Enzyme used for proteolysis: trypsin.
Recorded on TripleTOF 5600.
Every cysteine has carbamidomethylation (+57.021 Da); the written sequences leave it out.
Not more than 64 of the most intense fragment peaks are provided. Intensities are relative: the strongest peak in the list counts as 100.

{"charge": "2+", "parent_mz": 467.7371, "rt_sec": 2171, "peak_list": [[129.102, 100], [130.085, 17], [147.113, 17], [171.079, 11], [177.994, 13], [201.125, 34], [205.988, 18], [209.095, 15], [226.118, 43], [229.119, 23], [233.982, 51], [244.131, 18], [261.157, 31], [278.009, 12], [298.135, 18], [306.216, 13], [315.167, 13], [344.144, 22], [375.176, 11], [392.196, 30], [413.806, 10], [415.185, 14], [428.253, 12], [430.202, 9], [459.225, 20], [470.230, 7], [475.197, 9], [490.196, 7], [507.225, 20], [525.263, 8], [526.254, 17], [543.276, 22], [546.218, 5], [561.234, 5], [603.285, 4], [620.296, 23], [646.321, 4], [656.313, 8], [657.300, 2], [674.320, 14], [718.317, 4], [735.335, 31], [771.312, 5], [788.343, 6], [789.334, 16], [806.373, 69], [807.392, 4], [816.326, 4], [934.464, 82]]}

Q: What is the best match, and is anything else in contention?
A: KADIDMNK (confidence 0.99)

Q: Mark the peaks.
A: y1-H2O = 129.102; y1-NH3 = 130.085; y1 = 147.113; internal-DI-CO = 201.125; internal-DI = 229.119; y2-NH3 = 244.131; y2 = 261.157; b3 = 315.167; internal-DID = 344.144; y3 = 392.196; internal-ADID = 415.185; b4 = 428.253; precursor-NH3^2 = 459.225; y4-NH3 = 490.196; y4 = 507.225; b5-H2O = 525.263; b5-NH3 = 526.254; b5 = 543.276; y5-NH3 = 603.285; a6 = 646.321; b6-H2O = 656.313; b6 = 674.320; y6-NH3 = 718.317; y6 = 735.335; y7 = 806.373; precursor = 934.464